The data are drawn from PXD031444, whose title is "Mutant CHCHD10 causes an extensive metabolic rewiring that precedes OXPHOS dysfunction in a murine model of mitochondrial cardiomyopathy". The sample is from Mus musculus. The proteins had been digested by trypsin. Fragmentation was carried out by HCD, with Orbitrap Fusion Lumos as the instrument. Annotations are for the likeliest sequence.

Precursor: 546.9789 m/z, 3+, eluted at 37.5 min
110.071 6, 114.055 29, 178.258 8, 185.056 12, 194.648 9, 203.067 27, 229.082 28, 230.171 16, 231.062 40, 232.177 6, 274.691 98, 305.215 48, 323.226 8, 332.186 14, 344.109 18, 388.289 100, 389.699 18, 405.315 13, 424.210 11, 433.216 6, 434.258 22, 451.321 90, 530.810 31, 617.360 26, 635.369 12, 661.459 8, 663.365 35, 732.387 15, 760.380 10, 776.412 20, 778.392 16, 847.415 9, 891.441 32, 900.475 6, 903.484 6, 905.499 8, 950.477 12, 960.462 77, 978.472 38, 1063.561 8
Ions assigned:
451.321 y1 +K[TMTpro]
274.691 y2++ +P
661.459 y3 +L
114.055 b1 +[Acetyl]-A
229.082 b2 +D
344.109 b3 +D
776.412 b4 +K[TMTpro]
891.441 b5 +D
978.472 b6 +S
960.462 b6-H2O
950.477 a6
185.056 int(DS-H2O)
203.067 int(DS)
231.062 int(DD)
617.360 int(K[TMTpro]DS-H2O)
635.369 int(K[TMTpro]DS)
663.365 int(DDK[TMTpro])
778.392 int(DDK[TMTpro]D)
305.215 intact tag
Assignment: [Acetyl]-ADDK[TMTpro]DSLPK[TMTpro] 0.99
Modified residues: acetylation on the N-terminus, a TMTpro tag on K4 and a TMTpro tag on K9 | Molecular formula: C59[13C]14H121N13[15N]4O24 | Theoretical neutral mass: 1637.9121 Da | Error: +1.7 ppm | Backbone bonds with an ion: 8 of 8 | From protein: Predicted gene, 58354 (Gm58354, A0AAQ4VMW9) | Taxon: Mus musculus | Stretches of unproven order: none